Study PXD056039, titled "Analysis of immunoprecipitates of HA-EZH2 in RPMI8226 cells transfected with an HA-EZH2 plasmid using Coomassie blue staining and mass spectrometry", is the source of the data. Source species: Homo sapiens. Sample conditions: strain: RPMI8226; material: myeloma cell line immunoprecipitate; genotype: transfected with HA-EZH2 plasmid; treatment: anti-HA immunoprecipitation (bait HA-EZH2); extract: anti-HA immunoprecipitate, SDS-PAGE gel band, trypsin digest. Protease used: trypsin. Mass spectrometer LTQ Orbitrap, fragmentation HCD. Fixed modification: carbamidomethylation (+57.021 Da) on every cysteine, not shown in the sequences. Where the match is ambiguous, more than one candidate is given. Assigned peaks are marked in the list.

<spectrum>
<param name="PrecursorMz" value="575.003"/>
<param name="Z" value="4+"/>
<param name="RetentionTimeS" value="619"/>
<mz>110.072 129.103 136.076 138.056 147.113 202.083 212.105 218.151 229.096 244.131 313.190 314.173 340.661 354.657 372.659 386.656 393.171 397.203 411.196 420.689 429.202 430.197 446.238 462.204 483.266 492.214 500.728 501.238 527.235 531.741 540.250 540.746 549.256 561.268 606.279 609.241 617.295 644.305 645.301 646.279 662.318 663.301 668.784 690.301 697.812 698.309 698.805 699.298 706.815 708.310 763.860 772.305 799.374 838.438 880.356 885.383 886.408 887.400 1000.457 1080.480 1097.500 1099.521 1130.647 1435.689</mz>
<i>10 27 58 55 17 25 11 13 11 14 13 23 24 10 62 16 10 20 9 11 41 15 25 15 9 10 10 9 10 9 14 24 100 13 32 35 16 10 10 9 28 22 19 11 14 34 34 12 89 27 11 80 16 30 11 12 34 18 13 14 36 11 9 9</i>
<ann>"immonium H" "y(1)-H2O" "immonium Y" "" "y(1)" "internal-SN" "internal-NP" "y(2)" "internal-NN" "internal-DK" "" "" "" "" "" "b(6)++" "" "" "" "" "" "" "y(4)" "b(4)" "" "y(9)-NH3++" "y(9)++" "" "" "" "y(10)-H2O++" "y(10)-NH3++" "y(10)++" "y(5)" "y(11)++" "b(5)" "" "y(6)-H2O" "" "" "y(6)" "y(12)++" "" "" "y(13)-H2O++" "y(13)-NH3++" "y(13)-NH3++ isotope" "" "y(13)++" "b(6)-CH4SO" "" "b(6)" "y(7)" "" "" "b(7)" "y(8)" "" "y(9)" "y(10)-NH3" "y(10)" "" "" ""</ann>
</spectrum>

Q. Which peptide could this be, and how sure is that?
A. AM[Oxidation]DKM[Oxidation]YLSNNPNSHTDNNAK
Estimated probability: 0.99

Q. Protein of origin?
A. Transcription factor AP-2-alpha (TFAP2A, P05549), residues 408 to 427.

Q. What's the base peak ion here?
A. The peak at m/z 549.256 is the ion y(10)++, which here means the last 10 residues (PNSHTDNNAK), charge 2+.